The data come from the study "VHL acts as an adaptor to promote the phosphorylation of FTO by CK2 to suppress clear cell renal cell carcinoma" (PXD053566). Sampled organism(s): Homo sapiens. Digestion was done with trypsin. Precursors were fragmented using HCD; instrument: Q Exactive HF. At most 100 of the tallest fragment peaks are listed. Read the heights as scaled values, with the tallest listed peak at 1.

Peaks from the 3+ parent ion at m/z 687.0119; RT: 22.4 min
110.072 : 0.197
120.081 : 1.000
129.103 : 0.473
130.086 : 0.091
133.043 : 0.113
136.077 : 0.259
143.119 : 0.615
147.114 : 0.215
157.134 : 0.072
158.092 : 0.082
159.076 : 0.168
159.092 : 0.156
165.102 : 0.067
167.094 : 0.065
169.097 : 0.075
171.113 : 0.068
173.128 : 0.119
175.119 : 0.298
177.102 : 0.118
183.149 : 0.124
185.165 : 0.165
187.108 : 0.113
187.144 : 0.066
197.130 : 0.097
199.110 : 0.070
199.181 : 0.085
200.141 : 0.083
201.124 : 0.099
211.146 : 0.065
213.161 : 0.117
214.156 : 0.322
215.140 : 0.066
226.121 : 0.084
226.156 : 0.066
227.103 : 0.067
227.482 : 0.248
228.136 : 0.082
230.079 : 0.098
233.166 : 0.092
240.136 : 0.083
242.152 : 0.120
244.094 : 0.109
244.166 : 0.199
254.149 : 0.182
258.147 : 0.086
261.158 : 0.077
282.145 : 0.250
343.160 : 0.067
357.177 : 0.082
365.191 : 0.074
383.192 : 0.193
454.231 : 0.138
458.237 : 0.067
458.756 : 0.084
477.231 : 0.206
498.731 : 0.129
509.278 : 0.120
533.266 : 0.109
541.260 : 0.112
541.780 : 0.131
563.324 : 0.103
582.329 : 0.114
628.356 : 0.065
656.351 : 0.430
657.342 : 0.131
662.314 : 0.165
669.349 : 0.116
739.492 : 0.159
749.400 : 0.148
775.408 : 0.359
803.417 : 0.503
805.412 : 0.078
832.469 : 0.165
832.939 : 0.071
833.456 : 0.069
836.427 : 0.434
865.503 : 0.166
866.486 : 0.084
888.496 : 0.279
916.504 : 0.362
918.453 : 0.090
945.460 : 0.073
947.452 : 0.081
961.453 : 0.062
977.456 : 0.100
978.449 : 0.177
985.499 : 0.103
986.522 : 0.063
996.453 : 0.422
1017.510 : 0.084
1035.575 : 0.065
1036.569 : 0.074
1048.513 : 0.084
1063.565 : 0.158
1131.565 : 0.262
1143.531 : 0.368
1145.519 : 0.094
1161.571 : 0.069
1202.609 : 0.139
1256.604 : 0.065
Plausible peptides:
* RPPSAFFLFC(cam)SE(cam)YRPK (90%)
Formula: C96H139N25O24S
Monoisotopic mass: 2058.0146 Da
Explained intensity: 41%
Cleavages seen: 10 of 15
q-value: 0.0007
Protein match: High mobility group protein B1 (HMGB1, P09429)
Organism: Homo sapiens
Observed mass: 2058.014 Da
Assigned peaks: 120.081 immonium F | 129.103 y1-H2O | 130.086 y1-NH3 | 133.043 immonium C(cam) | 136.077 immonium Y | 147.114 y1 | 226.156 y2-H2O | 244.166 y2 | 282.145 int PPS | 458.756 b8²⁺ | 498.731 y7²⁺ | 509.278 b5 | 563.324 y4 | 628.356 a6 | 656.351 b6 | 749.400 y5 | 803.417 b7 | 836.427 y6 | 916.504 b8 | 978.449 y7-H2O | 996.453 y7 | 1035.575 a9 | 1036.569 a9 M+1 | 1063.565 b9 | 1143.531 y8 | 1256.604 y9